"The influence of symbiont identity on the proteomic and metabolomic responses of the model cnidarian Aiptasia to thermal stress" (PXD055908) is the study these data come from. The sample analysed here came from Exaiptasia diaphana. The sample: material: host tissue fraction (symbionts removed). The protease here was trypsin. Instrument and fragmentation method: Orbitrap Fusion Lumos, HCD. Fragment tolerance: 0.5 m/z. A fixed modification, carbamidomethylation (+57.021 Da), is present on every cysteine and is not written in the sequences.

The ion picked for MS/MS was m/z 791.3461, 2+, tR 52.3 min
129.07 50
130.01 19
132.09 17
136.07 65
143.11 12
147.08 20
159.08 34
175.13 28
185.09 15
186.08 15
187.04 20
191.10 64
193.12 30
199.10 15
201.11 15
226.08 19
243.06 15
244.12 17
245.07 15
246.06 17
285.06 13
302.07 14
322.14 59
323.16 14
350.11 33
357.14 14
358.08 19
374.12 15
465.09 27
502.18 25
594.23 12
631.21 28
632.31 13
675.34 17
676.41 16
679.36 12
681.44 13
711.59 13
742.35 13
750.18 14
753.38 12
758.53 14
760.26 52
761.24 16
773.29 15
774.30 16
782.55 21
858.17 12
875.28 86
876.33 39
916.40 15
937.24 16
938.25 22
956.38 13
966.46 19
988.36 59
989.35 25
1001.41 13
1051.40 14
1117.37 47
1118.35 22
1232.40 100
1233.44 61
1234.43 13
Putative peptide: YWDELDEEQQAR, high
Elemental formula: C68H96N18O26
Theoretical neutral mass: 1580.6743 Da
Share of listed intensity explained: 50%
Measured neutral mass: 1580.678 Da
Residues whose order the peaks leave open: Y1-W2
Peak annotations: Imm-W (159.08), y1 (175.13), y2 (246.06), a2 (322.14), b2 (350.11), y3-NH3 (357.14), y3 (374.12), b3 (465.09), y4 (502.18), b4 (594.23), y5 (631.21), y5+i (632.31), y6 (760.26), y6+i (761.24), y7 (875.28), y7+i (876.33), y8 (988.36), y8+i (989.35), y9 (1117.37), y9+i (1118.35), y10 (1232.40), y10+i (1233.44)